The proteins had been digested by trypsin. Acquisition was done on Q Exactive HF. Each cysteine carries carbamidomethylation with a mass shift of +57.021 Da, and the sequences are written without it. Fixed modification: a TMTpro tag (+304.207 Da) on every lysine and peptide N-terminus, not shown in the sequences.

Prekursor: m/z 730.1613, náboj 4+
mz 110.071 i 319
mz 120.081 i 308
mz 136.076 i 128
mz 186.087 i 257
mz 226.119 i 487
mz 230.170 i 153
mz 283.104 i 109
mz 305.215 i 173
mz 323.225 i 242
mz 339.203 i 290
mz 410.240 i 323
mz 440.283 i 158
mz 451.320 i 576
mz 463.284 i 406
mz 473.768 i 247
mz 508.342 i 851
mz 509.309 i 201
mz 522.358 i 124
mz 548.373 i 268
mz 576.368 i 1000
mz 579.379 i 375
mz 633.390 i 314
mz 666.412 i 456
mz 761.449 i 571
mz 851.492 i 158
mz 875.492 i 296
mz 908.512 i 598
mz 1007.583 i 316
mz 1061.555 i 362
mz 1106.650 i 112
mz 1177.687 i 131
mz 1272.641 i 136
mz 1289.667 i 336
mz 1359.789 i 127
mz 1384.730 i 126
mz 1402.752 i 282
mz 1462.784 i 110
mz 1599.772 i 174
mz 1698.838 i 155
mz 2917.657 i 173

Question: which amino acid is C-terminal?
K (lysine).

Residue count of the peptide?
Residues: 24.

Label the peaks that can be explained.
186.087: int GQ
226.119: int PQ
305.215: cleaved tag
339.203: int LPQ
410.240: int PQIA
451.320: y1
463.284: b2
508.342: y2
509.309: int PQIAV
548.373: a3
576.368: b3
579.379: y3
633.390: b4
666.412: y4
761.449: b5
851.492: y6
875.492: b6
908.512: y7
1007.583: y8
1061.555: b8
1106.650: y9
1177.687: y10
1272.641: b10-NH3
1289.667: b10
1384.730: b11-H2O
1402.752: b11

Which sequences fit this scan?
SAIGQNADLDLPQIAVVGGQSAGK (prob. 0.99)

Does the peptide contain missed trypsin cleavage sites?
None.

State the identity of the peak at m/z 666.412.
m/z: 666.412 | Ion: y4 | Description: the last 4 residues (SAGK), charge 1+

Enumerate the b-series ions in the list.
b2, b3, b4, b5, b6, b8, b10 and b11.